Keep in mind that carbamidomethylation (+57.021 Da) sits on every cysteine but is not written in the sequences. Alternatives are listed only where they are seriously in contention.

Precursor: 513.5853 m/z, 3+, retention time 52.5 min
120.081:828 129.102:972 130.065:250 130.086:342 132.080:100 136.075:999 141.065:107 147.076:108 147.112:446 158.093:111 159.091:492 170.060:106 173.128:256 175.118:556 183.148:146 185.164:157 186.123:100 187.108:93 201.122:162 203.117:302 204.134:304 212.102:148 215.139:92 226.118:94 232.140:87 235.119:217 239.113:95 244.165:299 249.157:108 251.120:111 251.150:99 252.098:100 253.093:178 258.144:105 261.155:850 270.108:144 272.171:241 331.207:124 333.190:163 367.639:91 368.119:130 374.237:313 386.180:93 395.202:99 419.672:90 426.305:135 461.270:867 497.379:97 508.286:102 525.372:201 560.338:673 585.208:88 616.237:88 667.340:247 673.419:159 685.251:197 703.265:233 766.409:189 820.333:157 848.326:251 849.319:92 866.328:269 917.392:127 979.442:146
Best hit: FTHDDSYLVSLGGK - 0.99
Mods: none; Chemical formula: C69H103N17O23; Monoisotopic mass: 1537.7413 Da; Share of listed intensity explained: 59%; Bonds covered: 10 of 13; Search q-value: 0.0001; Taxon: Mus musculus; Precursor neutral mass: 1537.734 Da
Marked peaks:
ion	m/z
Imm-Y	136.075
y1-H2O	129.102
y5	461.270
y3	261.155
Imm-F	120.081
y6	560.338
y1	147.112
y1-NH3	130.086
y4	374.237
y2	204.134
b7	866.328
int(SL-CO)	173.128
b7-H2O	848.326
b6	703.265
b6-H2O	685.251
int(HD)	253.093
int(SL)	201.122
y7	673.419
int(HDD)	368.119
int(SLG)	258.144
y2-H2O	186.123
int(TH)	239.113
b3	386.180
y2-NH3	187.108
b5	616.237

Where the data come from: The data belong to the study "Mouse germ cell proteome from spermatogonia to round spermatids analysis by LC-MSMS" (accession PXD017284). The sample was obtained from Mus musculus. Proteomic profiling of mouse male germ cells isolated at nine sub-stages of spermatogenesis, from spermatogonia through meiosis to round spermatids. Each sample's peptides were split into five high-pH fractions and each fraction was analysed three times. Sample conditions: material: male germ cells; fraction: fraction 2. Digested with trypsin. Instrument and fragmentation method: Q Exactive HF, HCD.